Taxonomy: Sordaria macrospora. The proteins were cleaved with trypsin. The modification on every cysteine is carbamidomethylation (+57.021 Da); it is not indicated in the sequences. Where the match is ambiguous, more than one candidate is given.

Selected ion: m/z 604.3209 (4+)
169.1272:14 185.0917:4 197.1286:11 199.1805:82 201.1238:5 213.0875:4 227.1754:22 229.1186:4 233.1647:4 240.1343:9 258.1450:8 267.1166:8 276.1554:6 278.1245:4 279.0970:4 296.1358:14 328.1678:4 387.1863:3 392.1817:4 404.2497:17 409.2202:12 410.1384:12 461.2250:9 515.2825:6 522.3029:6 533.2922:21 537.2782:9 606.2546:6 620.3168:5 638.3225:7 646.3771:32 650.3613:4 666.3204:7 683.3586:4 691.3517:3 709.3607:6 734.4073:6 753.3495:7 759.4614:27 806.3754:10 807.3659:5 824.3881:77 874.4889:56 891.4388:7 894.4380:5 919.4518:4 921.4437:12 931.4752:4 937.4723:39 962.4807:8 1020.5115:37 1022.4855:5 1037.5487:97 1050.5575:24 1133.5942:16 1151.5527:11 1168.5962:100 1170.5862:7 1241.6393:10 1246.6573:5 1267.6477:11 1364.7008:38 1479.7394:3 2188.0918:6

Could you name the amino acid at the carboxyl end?
It is lysine (K).

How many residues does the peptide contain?
Residues: 21.

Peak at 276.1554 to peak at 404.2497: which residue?
The spacing comes out at 128.0943. That corresponds to lysine (K), residue mass 128.0950.

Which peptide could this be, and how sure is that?
LLASHLQTADPVMYDIIEKEK
Confidence in the match: near certain

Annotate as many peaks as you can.
- y2, 276.1554
- y3, 404.2497
- y4, 533.2922
- y5, 646.3771
- y6, 759.4614
- y7, 874.4889
- y8, 1037.5487
- y9, 1168.5962
- y10, 1267.6477
- y11, 1364.7008
- y12, 1479.7394
- y19, 2188.0918
- b2, 227.1754
- b5, 522.3029
- b10, 1050.5575
- y2-H2O, 258.1450
- y4-H2O, 515.2825
- a2, 199.1805
- int. DP-CO, 185.0917
- int. PV, 197.1286
- int. DI-CO, 201.1238
- int. DP, 213.0875
- int. DI, 229.1186
- int. ASH-H2O, 278.1245
- int. YD, 279.0970
- int. ASH, 296.1358
- int. PVM, 328.1678
- int. EKE, 387.1863
- int. YDI, 392.1817
- int. LASH, 409.2202
- int. MYD, 410.1384
- int. PVMYD, 606.2546

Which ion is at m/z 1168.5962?
The annotation at m/z 1168.5962 is y9, which stands for the last 9 residues (MYDIIEKEK), charge 1+.

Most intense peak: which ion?
You are looking at y9 at m/z 1168.5962, which corresponds to the last 9 residues (MYDIIEKEK), charge 1+.

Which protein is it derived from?
Serine hydroxymethyltransferase (SMACR_07643, A0A8S8ZYD5), residues 73 to 93.

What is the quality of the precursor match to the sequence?
The calculated m/z equals 604.3214; accordingly, the error equals -0.7 ppm.